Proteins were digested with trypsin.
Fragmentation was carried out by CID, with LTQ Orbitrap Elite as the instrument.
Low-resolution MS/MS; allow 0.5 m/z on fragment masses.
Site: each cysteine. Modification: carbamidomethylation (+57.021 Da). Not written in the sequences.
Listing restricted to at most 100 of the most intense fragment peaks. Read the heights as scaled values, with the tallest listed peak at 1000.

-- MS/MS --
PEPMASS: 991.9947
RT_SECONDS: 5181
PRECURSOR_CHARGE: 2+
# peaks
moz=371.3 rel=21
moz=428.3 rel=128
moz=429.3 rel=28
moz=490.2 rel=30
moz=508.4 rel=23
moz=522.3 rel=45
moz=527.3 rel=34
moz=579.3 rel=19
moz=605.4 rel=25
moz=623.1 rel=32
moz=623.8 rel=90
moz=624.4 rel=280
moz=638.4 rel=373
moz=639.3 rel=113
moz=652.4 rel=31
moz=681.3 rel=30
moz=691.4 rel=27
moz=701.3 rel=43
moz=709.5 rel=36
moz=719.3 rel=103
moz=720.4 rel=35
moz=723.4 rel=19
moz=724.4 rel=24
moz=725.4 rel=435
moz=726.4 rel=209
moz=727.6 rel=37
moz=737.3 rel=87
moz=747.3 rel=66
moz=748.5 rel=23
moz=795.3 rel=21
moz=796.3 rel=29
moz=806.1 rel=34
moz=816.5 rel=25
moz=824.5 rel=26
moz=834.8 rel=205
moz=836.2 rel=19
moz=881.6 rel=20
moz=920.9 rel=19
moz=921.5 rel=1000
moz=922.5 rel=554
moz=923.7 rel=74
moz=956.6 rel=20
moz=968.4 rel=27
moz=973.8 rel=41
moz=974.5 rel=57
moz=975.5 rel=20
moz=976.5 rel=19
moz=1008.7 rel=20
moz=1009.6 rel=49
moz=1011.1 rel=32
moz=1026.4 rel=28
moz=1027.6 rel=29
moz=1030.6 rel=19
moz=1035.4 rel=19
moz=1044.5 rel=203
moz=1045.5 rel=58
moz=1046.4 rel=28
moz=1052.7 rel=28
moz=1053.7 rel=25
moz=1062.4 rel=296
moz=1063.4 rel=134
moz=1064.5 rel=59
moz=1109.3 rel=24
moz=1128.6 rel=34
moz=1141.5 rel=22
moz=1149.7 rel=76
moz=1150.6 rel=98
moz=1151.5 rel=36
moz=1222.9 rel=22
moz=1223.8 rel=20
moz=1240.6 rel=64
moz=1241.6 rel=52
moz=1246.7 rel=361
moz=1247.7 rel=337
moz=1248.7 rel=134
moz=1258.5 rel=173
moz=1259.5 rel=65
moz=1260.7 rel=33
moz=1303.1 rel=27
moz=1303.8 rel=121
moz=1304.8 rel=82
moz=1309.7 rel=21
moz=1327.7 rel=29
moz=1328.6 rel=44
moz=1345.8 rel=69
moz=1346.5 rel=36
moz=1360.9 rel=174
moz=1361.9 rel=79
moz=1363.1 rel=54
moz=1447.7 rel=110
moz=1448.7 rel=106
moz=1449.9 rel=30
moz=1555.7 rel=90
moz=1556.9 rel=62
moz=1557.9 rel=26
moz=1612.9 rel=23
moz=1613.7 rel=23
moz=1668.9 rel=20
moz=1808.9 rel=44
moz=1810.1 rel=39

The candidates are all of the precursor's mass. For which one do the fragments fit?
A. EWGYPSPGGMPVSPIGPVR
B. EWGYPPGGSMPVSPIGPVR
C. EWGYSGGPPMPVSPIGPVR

Answer: C (EWGYSGGPPMPVSPIGPVR). b and y ions with a match: 19 for A, 17 for B and 26 for C.

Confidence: 99%
Peak assignments: y(3) at 371.3 | y(4) at 428.3 | y(4) isotope at 429.3 | b(5)-18 at 605.4 | y(12)^2+ at 623.8 | y(6) at 638.4 | y(6) isotope at 639.3 | b(7)-18 at 719.3 | b(7)-18 isotope at 720.4 | y(15)^2+ at 724.4 | y(7) at 725.4 | y(7) isotope at 726.4 | b(7) at 737.3 | b(8)-18 at 816.5 | y(8) at 824.5 | y(17)^2+ at 834.8 | y(9) at 921.5 | y(9) isotope at 922.5 | b(10)-18 at 1044.5 | b(10)-18 isotope at 1045.5 | y(10) at 1052.7 | b(10) at 1062.4 | b(10) isotope at 1063.4 | b(11)-18 at 1141.5 | y(11) at 1149.7 | b(12)-18 at 1240.6 | b(12)-18 isotope at 1241.6 | y(12) at 1246.7 | y(12) isotope at 1247.7 | b(12) at 1258.5 | b(12) isotope at 1259.5 | y(13) at 1303.8 | y(13) isotope at 1304.8 | y(14) at 1360.9 | y(14) isotope at 1361.9 | y(15) at 1447.7 | y(15) isotope at 1448.7 | b(15) at 1555.7 | b(15) isotope at 1556.9 | b(16) at 1612.9 | b(16) isotope at 1613.7 | b(18) at 1808.9 | b(18) isotope at 1810.1